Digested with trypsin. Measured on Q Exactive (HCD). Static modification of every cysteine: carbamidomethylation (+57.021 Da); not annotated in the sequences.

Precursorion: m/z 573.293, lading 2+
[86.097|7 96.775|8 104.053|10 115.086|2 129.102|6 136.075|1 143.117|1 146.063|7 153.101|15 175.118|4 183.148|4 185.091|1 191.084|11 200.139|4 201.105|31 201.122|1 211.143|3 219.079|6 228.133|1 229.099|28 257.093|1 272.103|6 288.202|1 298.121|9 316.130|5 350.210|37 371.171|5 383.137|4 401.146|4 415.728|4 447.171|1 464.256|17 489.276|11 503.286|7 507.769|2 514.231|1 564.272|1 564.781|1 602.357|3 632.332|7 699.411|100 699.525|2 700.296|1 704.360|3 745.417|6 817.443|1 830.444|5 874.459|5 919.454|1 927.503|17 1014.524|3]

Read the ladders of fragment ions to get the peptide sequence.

Neutral mass 1144.571 Da (precursor m/z 573.293, 2+).

From a start of water plus a proton (19.018), the y ions read from the C-terminal end:
y1 175.118: +156.100 = R
y(n) 489.276: +314.158 = a gap that fits K + W (order open)
y(n) 602.357: +113.081 = L/I
y(n) 699.411: +97.054 = P
y(n) 830.444: +131.033 = M
y(n) 927.503: +97.059 = P
y(n) 1014.524: +87.021 = S
Taking the last y ion from MH+ leaves 131.05 = M

b fragments, read from the N-terminus, starting with one proton (1.007):
b2 219.079: +218.072 = a gap that fits A + M(+15.99), or M + S (order open)
b3 316.130: +97.051 = P
b4 447.171: +131.041 = M

These steps get as far as MSPMPL{314.158}R, leaving the gaps open. Read L as L or I.

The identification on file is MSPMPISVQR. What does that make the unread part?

SVQ accounts for the 314.158 gap (calc. 314.159).
Peptide mass: 1144.573 Da (calculated).

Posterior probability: 0.99
Assigned peaks:
y1 175.118
y4 489.276
y5 602.357
y6 699.411
y6++ 350.210
y7 830.444
y7++ 415.728
y8 927.503
y8++ 464.256
y9 1014.524
y9++ 507.769
b2 219.079
b3 316.130
b4 447.171
b3-H2O 298.121
a2 191.084
precursor-NH3++ 564.781
internal-PI-CO 183.148
internal-SP 185.091
internal-VQ-CO 200.139
internal-PM-CO 201.105
internal-IS 201.122
internal-PI 211.143
internal-VQ 228.133
internal-PM 229.099
imm. L/I 86.097
imm. M 104.053